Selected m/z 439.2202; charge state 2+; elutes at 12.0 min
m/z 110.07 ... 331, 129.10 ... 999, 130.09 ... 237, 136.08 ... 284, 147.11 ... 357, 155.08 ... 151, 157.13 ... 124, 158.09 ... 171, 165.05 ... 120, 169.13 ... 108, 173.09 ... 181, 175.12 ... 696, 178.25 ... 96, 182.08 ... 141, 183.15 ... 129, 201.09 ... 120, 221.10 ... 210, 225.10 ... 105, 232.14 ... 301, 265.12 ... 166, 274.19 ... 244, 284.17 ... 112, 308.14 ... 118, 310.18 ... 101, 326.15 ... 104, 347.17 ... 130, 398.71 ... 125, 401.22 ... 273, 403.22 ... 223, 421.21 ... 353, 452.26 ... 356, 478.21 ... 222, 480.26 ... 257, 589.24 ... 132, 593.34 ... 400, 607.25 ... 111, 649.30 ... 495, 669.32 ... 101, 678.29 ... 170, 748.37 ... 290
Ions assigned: 110.07 = H immonium | 136.08 = Y immonium | 158.09 = y1-NH3 | 175.12 = y1 | 221.10 = b2-CH4SO | 480.26 = y4 | 593.34 = y5
Assignment: M[Oxidation]HLAAYR (98%)
PTMs: oxidation on M1 | Theoretical neutral mass: 876.4276 Da | Precursor mass error: -2.0 ppm | Backbone bonds with an ion: 3 of 6
Likely co-fragmented peptide: EAAEMDGR, charge 2, m/z 439.69; its peaks: 201.09 = b2 | 232.14 = y2 | 347.17 = y3 | 478.21 = y4 | 607.25 = y5 | 678.29 = y6

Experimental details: The sample was obtained from Moorella thermoacetica ATCC 39073. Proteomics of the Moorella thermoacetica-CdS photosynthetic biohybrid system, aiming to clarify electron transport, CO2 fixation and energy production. Conditions of this sample: strain: ATCC 39073. The proteins were cleaved with trypsin. The spectra come from Orbitrap Fusion Lumos, and fragmentation was by HCD.